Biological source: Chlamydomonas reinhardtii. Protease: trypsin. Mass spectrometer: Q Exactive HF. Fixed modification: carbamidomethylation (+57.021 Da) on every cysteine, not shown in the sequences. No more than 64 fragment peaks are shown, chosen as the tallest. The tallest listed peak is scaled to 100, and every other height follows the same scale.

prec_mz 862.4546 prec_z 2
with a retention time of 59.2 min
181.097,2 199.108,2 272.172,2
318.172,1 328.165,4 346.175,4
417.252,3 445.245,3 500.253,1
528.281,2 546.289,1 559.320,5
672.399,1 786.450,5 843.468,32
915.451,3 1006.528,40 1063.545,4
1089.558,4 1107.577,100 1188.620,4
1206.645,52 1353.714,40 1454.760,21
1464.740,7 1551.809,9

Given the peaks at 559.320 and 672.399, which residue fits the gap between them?
Subtraction gives 113.079, which matches the residue mass of leucine or isoleucine (L/I) (113.084).

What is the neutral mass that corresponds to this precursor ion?
Subtract 1.00728 from the m/z and multiply the result by 2: 1722.895 Da.

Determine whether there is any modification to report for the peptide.
No, none to report.

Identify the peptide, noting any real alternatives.
* TAPTFVTYGNLSSLPR | near certain

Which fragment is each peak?
- 1107.577: y10
- 1206.645: y11
- 1006.528: y9
- 1353.714: y12
- 843.468: y8
- 1454.760: y13
- 1551.809: y14
- 786.450: y7
- 559.320: y5
- 346.175: int. PTF
- 328.165: int. PTF-H2O
- 1089.558: y10-H2O
- 445.245: int. PTFV
- 199.108: int. PT
- 272.172: y2
- 181.097: int. PT-H2O
- 500.253: b5-H2O
- 672.399: y6
- 546.289: int. PTFVT

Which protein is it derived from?
Uncharacterized protein (CHLRE_12g509750v5, A8IKI9), residues 461 to 476.

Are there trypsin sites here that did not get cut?
Zero.